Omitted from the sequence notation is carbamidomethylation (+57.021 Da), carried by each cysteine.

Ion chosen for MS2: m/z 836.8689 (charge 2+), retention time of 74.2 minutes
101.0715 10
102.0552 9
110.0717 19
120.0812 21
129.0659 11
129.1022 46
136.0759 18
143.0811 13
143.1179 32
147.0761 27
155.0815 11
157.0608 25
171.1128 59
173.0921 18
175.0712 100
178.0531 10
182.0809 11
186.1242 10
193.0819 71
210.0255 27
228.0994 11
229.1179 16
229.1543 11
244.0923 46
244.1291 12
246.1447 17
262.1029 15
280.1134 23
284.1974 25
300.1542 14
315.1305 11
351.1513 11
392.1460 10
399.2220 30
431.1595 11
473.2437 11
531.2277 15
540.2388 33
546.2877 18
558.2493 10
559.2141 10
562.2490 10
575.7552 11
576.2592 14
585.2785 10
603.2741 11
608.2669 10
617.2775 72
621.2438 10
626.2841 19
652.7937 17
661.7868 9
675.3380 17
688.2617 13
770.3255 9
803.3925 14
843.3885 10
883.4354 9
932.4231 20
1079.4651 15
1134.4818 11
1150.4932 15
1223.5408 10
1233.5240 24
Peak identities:
193.0819: y2 +SS
280.1134: y3 +S
351.1513: y4 +A
171.1128: b2 +VA
284.1974: b3 +L
399.2220: b4 +D
546.2877: b5 +F
675.3380: b6 +E
803.3925: b7 +Q
932.4231: b8 +E
1079.4651: b9 +M(+15.99)
1150.4932: b10 +A
175.0712: y2-H2O
262.1029: y3-H2O
576.2592: y7-H2O
1233.5240: b11-H2O
143.1179: a2
143.0811: int. AA
155.0815: int. AT-H2O
173.0921: int. AT
229.1179: int. LD
244.1291: int. ATA
300.1542: int. ALD
392.1460: int. DFE
101.0715: immonium Q
102.0552: immonium E
120.0812: immonium F
Peptide candidates: {"VALDFEQEM(+15.99)ATAASSS": 0.99}
Mods: oxidation on M9; Molecular formula: C69H109N17O29S; Explained intensity: 50%; Bond coverage: 12 of 15; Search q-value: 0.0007; Measured neutral mass: 1671.723 Da; Specificity: one end was not made by the enzyme; Residues the ladder does not order: V1-A2, T11-A12

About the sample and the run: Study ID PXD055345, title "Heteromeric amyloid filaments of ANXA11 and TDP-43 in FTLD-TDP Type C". The sample comes from Homo sapiens. The sample: material: prefrontal cortex, sarkosyl-insoluble filament extract; clinical group: FTLD-TDP type C; extract: sarkosyl-insoluble, chymotrypsin digest; fraction: 1. Proteins were cut into peptides with chymotrypsin. Acquisition: HCD on Q Exactive Plus.